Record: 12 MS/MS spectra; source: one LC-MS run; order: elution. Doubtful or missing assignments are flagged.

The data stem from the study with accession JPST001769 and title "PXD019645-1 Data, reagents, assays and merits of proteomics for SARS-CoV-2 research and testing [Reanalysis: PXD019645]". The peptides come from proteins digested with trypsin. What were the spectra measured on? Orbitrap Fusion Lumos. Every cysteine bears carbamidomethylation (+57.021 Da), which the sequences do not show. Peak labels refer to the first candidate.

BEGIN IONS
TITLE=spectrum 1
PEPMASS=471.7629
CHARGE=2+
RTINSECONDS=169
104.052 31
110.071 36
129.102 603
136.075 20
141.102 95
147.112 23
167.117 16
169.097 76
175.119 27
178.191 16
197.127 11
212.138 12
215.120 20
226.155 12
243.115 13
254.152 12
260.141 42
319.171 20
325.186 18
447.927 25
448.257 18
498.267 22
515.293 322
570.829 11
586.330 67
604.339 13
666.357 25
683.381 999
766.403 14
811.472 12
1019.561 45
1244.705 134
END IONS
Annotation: 175.119 y1 +R | 515.293 y5 | 683.381 y7 +AP | 260.141 b2 +KM | 498.267 y5-NH3 | 666.357 y7-NH3 | 243.115 b2-NH3 | 141.102 internal AP-CO | 169.097 internal AP | 104.052 Imm-M
Leading candidate: KMAPATAPR 0.60; else KMPAATAPR 0.25

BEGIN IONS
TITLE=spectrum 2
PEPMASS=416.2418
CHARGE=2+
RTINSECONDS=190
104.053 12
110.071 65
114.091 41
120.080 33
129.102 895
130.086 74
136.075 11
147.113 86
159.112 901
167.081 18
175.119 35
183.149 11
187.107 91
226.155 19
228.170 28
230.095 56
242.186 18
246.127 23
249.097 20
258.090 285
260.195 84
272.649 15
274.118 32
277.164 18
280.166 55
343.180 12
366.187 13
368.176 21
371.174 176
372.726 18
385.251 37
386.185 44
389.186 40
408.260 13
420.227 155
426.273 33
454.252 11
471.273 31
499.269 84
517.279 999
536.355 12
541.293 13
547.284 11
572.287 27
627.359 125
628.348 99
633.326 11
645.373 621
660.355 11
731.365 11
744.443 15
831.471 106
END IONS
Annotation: 147.113 y1 +K | 260.195 y2 +L | 420.227 y3 +C | 517.279 y4 +P | 645.373 y5 +K | 744.443 y6 +V | 372.726 y6++ | 187.107 b2 +SV | 572.287 b5 +KPC | 129.102 y1-H2O | 130.086 y1-NH3 | 242.186 y2-H2O | 499.269 y4-H2O | 628.348 y5-NH3 | 159.112 a2 | 831.471 prec | 226.155 internal KP | 228.170 internal VK | 230.095 internal PC-CO | 258.090 internal PC | 371.174 internal PCL | 386.185 internal KPC
Leading candidate: SVKPCLK 0.99
Mass error: +0.8 ppm; Matched intensity: 86%; Bond coverage: 6 of 6

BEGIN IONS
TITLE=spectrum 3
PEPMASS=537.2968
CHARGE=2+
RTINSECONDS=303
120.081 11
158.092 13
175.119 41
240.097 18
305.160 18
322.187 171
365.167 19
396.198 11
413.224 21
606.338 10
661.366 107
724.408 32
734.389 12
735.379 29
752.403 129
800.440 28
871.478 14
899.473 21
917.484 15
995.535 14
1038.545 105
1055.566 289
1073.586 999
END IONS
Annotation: 175.119 y1 +R | 322.187 y2 +F | 661.366 y5 +PLE | 413.224 b3 +QQR | 752.403 b6 +PLE | 899.473 b7 +F | 158.092 y1-NH3 | 305.160 y2-NH3 | 800.440 y6-NH3 | 240.097 b2-NH3 | 396.198 b3-NH3 | 606.338 b5-NH3 | 734.389 b6-H2O | 735.379 b6-NH3 | 724.408 a6 | 871.478 a7 | 1073.586 prec | 120.081 Imm-F
Leading candidate: QQRPLEFR 0.90
Mass error: +1.2 ppm; Matched intensity: 79%; Bond coverage: 3 of 7

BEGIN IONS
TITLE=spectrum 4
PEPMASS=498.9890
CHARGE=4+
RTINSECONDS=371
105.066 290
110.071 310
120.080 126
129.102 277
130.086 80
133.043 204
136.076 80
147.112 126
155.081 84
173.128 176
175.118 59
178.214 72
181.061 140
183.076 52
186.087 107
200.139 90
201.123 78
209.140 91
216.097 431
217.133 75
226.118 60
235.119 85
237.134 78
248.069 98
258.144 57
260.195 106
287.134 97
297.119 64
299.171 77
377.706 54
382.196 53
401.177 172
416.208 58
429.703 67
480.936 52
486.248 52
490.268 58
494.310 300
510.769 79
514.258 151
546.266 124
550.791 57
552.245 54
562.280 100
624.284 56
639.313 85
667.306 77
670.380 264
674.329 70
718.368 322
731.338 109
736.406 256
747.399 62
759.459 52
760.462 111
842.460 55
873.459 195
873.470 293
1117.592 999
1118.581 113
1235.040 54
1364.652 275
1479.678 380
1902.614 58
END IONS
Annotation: 147.112 y1 +K | 260.195 y2 +L | 494.310 y4 +PH | 736.406 y6 +NQ | 873.470 y7 +H | 510.769 y8++ +F | 1117.592 y9 +P | 639.313 y10++ +C | 1364.652 y11 +S | 1479.678 y12 +D | 216.097 b2 +SQ | 287.134 b3 +A | 401.177 b4 +N | 514.258 b5 +L | 129.102 y1-H2O | 130.086 y1-NH3 | 550.791 y9-NH3++ | 731.338 y12-H2O++ | 186.087 internal AN | 226.118 internal QP | 235.119 internal PH | 248.069 internal SC | 299.171 internal ANL | 624.284 internal PFHNQ | 110.071 Imm-H | 120.080 Imm-F | 133.043 Imm-C(cam)
Leading candidate: SQANLDSCPFHNQPHLK 0.99
Mass error: -0.1 ppm; Matched intensity: 60%; Bond coverage: 13 of 16

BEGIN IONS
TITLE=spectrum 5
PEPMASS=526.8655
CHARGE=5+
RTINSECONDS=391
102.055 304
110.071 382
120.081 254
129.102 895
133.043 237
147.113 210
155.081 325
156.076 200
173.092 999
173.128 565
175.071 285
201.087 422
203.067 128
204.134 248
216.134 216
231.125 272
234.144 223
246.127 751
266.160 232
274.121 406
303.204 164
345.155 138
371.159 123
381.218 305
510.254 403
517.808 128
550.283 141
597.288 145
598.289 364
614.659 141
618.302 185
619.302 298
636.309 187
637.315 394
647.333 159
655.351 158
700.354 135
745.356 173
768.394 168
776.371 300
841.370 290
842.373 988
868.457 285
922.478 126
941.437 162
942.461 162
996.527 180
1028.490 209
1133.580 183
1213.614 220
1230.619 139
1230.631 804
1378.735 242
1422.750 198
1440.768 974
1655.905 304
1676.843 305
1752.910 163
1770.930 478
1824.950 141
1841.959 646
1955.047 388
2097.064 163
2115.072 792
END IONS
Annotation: 147.113 y1 +K | 204.134 y2 +G | 303.204 y3 +V | 655.351 y6 +TNH | 868.457 y8 +NV | 996.527 y9 +Q | 1133.580 y10 +H | 1230.631 y11 +P | 1440.768 y13 +PL | 1655.905 y15 +SK | 1770.930 y16 +D | 1841.959 y17 +A | 614.659 y17+++ | 1955.047 y18 +L | 2115.072 y19 +C | 201.087 b2 +AE | 129.102 y1-H2O | 1213.614 y11-NH3 | 1422.750 y13-H2O | 1752.910 y16-H2O | 2097.064 y19-H2O | 842.373 b8-H2O | 173.092 a2 | 175.071 internal DS-CO | 203.067 internal DS | 216.134 internal SK | 246.127 internal IC-CO | 274.121 internal IC | 102.055 Imm-E | 110.071 Imm-H | 133.043 Imm-C(cam)
Leading candidate: AEDSICLADSKPLPHQNVTNHVGK 0.99
Mass error: -0.3 ppm; Matched intensity: 63%; Bond coverage: 15 of 23

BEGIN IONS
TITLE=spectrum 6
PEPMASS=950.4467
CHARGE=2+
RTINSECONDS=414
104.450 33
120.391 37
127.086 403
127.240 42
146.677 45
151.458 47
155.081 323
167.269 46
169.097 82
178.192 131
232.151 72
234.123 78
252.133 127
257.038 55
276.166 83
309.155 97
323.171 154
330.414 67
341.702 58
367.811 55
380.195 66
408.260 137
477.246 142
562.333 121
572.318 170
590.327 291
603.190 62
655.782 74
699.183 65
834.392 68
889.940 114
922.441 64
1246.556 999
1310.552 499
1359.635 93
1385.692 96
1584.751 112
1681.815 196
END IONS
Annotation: 276.166 y2 +TR | 1310.552 y12 | 655.782 y12++ | 155.081 b2 +GP | 252.133 b3 +P | 309.155 b4 +G | 477.246 b6 +PA | 590.327 b7 +L | 1246.556 y12-CH4SO | 1584.751 y16-CH4SO | 1681.815 y17-CH4SO | 234.123 b3-H2O | 572.318 b7-H2O | 127.086 a2 | 562.333 a7 | 169.097 internal PA | 323.171 internal PGPA
Leading candidate: GPPGPALPATM(+15.99)NNSSSETR 0.90
Mass error: -0.2 ppm; Matched intensity: 73%; Bond coverage: 6 of 18

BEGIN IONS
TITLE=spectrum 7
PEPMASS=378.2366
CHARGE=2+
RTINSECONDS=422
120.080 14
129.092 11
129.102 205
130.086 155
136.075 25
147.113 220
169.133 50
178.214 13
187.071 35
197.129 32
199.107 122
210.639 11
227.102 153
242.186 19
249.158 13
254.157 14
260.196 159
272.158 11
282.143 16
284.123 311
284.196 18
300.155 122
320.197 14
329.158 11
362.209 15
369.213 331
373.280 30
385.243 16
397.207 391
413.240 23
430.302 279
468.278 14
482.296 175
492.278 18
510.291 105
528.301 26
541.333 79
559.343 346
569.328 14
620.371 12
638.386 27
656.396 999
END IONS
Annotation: 147.113 y1 +K | 260.196 y2 +L | 373.280 y3 +L | 430.302 y4 +G | 559.343 y5 +E | 656.396 y6 +P | 197.129 b2 +VP | 129.102 y1-H2O | 130.086 y1-NH3 | 242.186 y2-H2O | 541.333 y5-H2O | 638.386 y6-H2O | 169.133 a2 | 187.071 internal EG | 199.107 internal PE-CO | 227.102 internal PE | 282.143 internal EGL-H2O | 284.123 internal PEG | 284.196 internal GLL | 300.155 internal EGL | 397.207 internal PEGL | 413.240 internal EGLL | 510.291 internal PEGLL
Leading candidate: VPEGLLK 0.90; else VPADLLK 0.05
Mass error: -0.3 ppm; Matched intensity: 84%; Bond coverage: 6 of 6

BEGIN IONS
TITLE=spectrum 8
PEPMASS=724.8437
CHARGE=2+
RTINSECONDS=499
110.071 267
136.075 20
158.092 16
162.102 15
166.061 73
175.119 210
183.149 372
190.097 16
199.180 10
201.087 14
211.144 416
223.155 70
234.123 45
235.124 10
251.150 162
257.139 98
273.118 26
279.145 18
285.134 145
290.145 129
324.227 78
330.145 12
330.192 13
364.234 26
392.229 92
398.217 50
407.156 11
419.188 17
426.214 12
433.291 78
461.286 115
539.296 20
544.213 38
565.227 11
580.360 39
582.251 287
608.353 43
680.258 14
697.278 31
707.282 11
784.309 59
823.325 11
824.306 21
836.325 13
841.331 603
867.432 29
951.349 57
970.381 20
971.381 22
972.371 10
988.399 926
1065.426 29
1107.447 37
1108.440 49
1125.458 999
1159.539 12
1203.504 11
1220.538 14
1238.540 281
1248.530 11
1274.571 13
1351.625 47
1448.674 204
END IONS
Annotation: 175.119 y1 +R | 290.145 y2 +D | 419.188 y3 +E | 582.251 y4 +Y | 697.278 y5 +D | 784.309 y6 +S | 841.331 y7 +G | 988.399 y8 +F | 1125.458 y9 +H | 1238.540 y10 +I | 1351.625 y11 +L | 211.144 b2 +PL | 324.227 b3 +I | 461.286 b4 +H | 608.353 b5 +F | 867.432 b8 +GSD | 1159.539 b10 +YE | 1274.571 b11 +D | 158.092 y1-NH3 | 273.118 y2-NH3 | 565.227 y4-NH3 | 823.325 y7-H2O | 824.306 y7-NH3 | 970.381 y8-H2O | 971.381 y8-NH3 | 1107.447 y9-H2O | 1108.440 y9-NH3 | 1220.538 y10-H2O | 183.149 a2 | 433.291 a4 | 580.360 a5 | 1448.674 prec | 223.155 internal IH-CO | 251.150 internal IH | 257.139 internal HF-CO | 285.134 internal HF | 364.234 internal LIH | 398.217 internal IHF | 407.156 internal FGSD | 110.071 Imm-H | 136.075 Imm-Y
Leading candidate: PLIHFGSDYEDR 0.50; else PIIHFGSDYEDR 0.50

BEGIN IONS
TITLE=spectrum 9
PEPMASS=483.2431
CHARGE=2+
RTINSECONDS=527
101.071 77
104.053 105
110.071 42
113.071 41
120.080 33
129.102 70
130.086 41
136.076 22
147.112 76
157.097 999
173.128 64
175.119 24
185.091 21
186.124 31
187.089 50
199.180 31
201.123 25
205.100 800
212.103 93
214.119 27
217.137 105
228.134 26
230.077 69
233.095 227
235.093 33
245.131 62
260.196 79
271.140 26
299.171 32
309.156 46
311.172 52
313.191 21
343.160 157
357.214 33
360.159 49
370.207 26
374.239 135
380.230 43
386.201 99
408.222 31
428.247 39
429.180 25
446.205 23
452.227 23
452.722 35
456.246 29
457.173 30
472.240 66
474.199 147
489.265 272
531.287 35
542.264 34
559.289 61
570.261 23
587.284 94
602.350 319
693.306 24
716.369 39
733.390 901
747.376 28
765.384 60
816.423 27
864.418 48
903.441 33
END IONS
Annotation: 147.112 y1 +K | 260.196 y2 +L | 374.239 y3 +N | 489.265 y4 +D | 602.350 y5 +I | 733.390 y6 +M | 233.095 b2 +TM | 129.102 y1-H2O | 130.086 y1-NH3 | 357.214 y3-NH3 | 472.240 y4-NH3 | 716.369 y6-NH3 | 205.100 a2 | 217.137 internal MI-CO | 228.134 internal NL | 230.077 internal DN | 245.131 internal MI | 343.160 internal IDN | 360.159 internal MID | 456.246 internal IDNL | 474.199 internal MIDN | 104.053 Imm-M
Leading candidate: TMMIDNLK 0.99
Mass error: -0.5 ppm; Matched intensity: 59%; Bond coverage: 6 of 7

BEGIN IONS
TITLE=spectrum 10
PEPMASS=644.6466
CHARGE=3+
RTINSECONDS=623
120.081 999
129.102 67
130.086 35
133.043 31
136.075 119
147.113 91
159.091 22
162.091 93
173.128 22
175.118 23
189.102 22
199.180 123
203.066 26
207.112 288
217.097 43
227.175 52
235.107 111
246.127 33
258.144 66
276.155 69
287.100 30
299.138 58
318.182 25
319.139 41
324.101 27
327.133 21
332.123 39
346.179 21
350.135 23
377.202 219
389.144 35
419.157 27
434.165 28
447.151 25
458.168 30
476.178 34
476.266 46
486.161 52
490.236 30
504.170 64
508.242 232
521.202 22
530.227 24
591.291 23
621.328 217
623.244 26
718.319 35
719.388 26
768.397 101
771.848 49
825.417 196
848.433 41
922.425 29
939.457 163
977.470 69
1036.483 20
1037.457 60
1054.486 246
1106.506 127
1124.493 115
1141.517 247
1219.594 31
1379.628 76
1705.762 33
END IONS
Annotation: 175.118 y1 +R | 476.266 y4 +MAV | 591.291 y5 +D | 719.388 y6 +K | 848.433 y7 +E | 977.470 y8 +E | 1106.506 y9 +E | 1219.594 y10 +I | 1379.628 y11 +C | 771.848 y12++ +Y | 1705.762 y13 +Y | 227.175 b2 +LL | 199.180 a2 | 133.043 Imm-C(cam) | 136.075 Imm-Y
Leading candidate: LLYYCIEEEKDMAVR 0.99
Mass error: +0.6 ppm; Matched intensity: 16%; Bond coverage: 11 of 14

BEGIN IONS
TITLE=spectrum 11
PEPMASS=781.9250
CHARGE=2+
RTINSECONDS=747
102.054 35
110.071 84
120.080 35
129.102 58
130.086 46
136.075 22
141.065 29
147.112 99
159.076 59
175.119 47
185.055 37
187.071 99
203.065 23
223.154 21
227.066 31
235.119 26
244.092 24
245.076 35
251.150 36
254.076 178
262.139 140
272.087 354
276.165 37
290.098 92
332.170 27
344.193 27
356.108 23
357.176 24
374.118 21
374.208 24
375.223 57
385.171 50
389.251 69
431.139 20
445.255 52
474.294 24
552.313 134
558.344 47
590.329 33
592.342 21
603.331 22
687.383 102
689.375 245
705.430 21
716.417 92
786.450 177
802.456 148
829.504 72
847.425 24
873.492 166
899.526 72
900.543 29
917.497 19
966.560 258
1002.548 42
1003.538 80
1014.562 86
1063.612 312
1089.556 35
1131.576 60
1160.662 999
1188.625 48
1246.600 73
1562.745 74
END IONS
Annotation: 147.112 y1 +K | 262.139 y2 +D | 375.223 y3 +I | 474.294 y4 +V | 603.331 y5 +E | 716.417 y6 +L | 829.504 y7 +I | 966.560 y8 +H | 1063.612 y9 +P | 1160.662 y10 +P | 203.065 b2 +DS | 290.098 b3 +S | 847.425 b8 | 1089.556 b10 +LE | 1188.625 b11 +V | 129.102 y1-H2O | 130.086 y1-NH3 | 185.055 b2-H2O | 272.087 b3-H2O | 385.171 b4-H2O | 223.154 internal HI-CO | 235.119 internal PH | 251.150 internal HI | 332.170 internal PPH | 445.255 internal LPPH | 590.329 internal PHILE | 687.383 internal PPHILE | 102.054 Imm-E | 110.071 Imm-H
Leading candidate: DSSLPPHILEVIDK 0.99
Mass error: +0.2 ppm; Matched intensity: 59%; Bond coverage: 12 of 13

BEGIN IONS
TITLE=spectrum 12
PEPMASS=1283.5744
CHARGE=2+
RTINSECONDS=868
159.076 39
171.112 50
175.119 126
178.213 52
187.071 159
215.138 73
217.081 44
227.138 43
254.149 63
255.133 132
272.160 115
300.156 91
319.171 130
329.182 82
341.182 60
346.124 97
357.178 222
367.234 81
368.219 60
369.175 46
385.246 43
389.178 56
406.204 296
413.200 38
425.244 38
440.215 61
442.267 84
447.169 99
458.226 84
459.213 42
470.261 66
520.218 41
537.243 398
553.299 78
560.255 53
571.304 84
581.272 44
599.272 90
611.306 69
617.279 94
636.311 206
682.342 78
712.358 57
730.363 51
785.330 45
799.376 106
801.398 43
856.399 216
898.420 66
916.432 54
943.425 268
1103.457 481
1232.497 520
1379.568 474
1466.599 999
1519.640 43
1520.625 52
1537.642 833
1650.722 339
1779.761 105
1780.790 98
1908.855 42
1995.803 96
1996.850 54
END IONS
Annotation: 175.119 y1 +R | 319.171 y3 +GS | 406.204 y4 +S | 537.243 y5 +M | 636.311 y6 +V | 799.376 y7 +Y | 856.399 y8 +G | 943.425 y9 +S | 1103.457 y10 +C | 1232.497 y11 +E | 1379.568 y12 +F | 1466.599 y13 +S | 1537.642 y14 +A | 1650.722 y15 +I | 1779.761 y16 +E | 187.071 b2 +GE | 300.156 b3 +I | 357.178 b4 +G | 470.261 b5 +L | 571.304 b6 +T | 916.432 b9 +SEE | 389.178 y4-NH3 | 520.218 y5-NH3 | 1519.640 y14-H2O | 1520.625 y14-NH3 | 553.299 b6-H2O | 898.420 b9-H2O | 159.076 a2 | 272.160 a3 | 329.182 a4 | 442.267 a5 | 171.112 internal IG | 215.138 internal LT | 217.081 internal SE | 346.124 internal SEE | 385.246 internal IGLT | 447.169 internal TSEE
Leading candidate: GEIGLTSEEIASFECSGYVMSGSR 0.99
Mass error: -0.8 ppm; Matched intensity: 81%; Bond coverage: 20 of 23